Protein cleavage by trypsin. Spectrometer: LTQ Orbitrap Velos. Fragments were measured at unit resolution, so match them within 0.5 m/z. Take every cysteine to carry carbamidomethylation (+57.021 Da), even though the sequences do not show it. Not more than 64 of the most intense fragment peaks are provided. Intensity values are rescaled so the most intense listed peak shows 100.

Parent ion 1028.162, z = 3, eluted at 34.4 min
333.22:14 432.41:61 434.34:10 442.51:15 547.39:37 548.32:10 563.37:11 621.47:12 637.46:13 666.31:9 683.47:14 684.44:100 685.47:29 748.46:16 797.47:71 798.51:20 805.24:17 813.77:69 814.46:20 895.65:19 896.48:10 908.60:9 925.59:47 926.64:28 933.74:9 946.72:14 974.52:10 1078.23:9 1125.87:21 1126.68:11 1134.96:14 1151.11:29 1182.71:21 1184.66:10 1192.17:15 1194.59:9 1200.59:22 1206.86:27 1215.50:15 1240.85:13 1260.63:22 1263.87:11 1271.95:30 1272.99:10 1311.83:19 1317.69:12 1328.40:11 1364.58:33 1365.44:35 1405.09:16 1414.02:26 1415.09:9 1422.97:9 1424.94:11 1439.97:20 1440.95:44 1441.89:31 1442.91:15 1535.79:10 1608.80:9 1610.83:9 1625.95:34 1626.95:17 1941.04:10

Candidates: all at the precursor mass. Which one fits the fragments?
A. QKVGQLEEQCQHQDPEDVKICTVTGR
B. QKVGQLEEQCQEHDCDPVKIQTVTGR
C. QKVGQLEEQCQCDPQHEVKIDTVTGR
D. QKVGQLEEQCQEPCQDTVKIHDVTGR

Option D. b and y ions matched: 9 for A, 11 for B, 9 for C and 17 for D.

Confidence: high
Assignments:
y6+: 684.44
y7+: 797.47
y14++: 813.77
y4+: 432.41
y8+: 925.59
y5+: 547.39
y14+: 1625.95
y23++: 1364.58
y21++: 1271.95
y6+ isotope: 685.47
y8+ isotope: 926.64
y24++: 1414.02
b10+: 1200.59
y10+: 1125.87
b10-H2O+: 1182.71
y7+ isotope: 798.51
b8-NH3+: 895.65
b11-NH3+: 1311.83
y14+ isotope: 1626.95
y20++: 1215.50
y3+: 333.22
b19-H2O++ or b19-NH3++: 1134.96
b6-NH3+: 637.46
y11+: 1240.85
y10+ isotope: 1126.68
y10++: 563.37
y5+ isotope: 548.32
b8-NH3+ isotope: 896.48
y8-NH3+: 908.60